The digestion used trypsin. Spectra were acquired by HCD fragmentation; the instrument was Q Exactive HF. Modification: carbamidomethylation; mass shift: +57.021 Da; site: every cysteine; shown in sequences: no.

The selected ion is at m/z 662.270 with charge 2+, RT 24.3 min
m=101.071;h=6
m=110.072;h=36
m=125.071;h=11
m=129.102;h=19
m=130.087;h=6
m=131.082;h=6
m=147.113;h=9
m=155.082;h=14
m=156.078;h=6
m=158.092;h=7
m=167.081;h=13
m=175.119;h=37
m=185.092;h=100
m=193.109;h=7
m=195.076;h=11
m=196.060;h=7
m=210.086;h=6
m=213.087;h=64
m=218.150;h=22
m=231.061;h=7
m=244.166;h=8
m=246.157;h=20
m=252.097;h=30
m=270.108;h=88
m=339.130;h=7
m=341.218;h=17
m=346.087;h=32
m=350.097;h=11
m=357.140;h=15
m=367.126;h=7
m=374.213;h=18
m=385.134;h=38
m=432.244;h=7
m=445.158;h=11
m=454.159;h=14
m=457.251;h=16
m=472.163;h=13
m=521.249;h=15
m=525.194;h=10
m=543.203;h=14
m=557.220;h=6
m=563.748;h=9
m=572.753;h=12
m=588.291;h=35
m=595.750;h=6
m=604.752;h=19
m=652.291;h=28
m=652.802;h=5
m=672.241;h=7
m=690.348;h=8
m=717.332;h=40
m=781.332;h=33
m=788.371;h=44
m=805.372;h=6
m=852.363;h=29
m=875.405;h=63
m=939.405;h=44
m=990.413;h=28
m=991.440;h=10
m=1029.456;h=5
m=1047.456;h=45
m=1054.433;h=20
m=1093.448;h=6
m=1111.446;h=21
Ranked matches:
- DPGDSAEMM[Oxidation]QAR, very likely, 95%
Mods: oxidation on M9 | Formula: C50H82N16O22S2 | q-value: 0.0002 | Observed mass: 1322.525 Da | Order not fixed by the main ion series: none
Matched peaks:
- 175.12: y1
- 246.16: y2
- 374.21: y3
- 521.25: y4
- 652.29: y5
- 781.33: y6
- 852.36: y7
- 939.41: y8
- 1054.43: y9
- 1111.45: y10
- 604.75: y11++
- 213.09: b2
- 270.11: b3
- 385.13: b4
- 472.16: b5
- 543.20: b6
- 672.24: b7
- 158.09: y1-NH3
- 457.25: y4-CH4SO
- 588.29: y5-CH4SO
- 717.33: y6-CH4SO
- 788.37: y7-CH4SO
- 875.41: y8-CH4SO
- 1047.46: y10-CH4SO
- 1093.45: y10-H2O
- 572.75: y11-CH4SO++
- 595.75: y11-H2O++
- 195.08: b2-H2O
- 252.10: b3-H2O
- 367.13: b4-H2O
- 454.16: b5-H2O
- 525.19: b6-H2O
- 185.09: a2
- 357.14: a4
- 155.08: int PG
- 557.22: int PGDSAE
- 101.07: imm. Q